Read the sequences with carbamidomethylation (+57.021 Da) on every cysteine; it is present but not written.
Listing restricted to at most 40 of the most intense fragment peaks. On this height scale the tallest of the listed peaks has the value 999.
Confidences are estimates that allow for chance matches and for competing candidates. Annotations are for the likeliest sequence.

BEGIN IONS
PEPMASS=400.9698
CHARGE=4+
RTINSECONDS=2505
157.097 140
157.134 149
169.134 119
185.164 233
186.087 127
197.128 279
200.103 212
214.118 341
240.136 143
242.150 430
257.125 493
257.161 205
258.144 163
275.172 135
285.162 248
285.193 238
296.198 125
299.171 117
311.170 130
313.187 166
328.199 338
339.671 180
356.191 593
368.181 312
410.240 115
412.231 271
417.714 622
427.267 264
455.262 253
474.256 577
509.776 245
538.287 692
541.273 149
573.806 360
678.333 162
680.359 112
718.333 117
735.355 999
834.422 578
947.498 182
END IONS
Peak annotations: {"275.172": "y2", "412.231": "y3", "541.273": "y4", "678.333": "y5", "339.671": "y5 2+", "735.355": "y6", "368.181": "y6 2+", "834.422": "y7", "417.714": "y7 2+", "474.256": "y8 2+", "509.776": "y9 2+", "538.287": "y10 2+", "573.806": "y11 2+", "680.359": "y14 2+", "242.150": "b3", "299.171": "b4", "356.191": "b5", "455.262": "b6", "257.161": "y2-H2O", "258.144": "y2-NH3", "718.333": "y6-NH3", "328.199": "a5", "427.267": "a6", "157.097": "VG internal", "200.103": "AGA internal", "214.118": "VGG internal", "313.187": "VGGV internal"}
Interpretation: AAVGGVAGALVGHEHQK (99%)
PTMs: none; Molecular formula: C69H113N23O21; Theoretical neutral mass: 1599.8481 Da; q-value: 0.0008; Organism: Ramazzottius varieornatus; Specificity: one end was not made by the enzyme

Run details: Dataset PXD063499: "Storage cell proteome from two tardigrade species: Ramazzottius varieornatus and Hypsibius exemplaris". Organisms in this study: Ramazzottius varieornatus and Hypsibius exemplaris. Sample conditions: material: storage cells; treatment: starved 48 h. Proteins were proteolysed with trypsin. Note that the data were acquired on Orbitrap Exploris 480 with HCD fragmentation.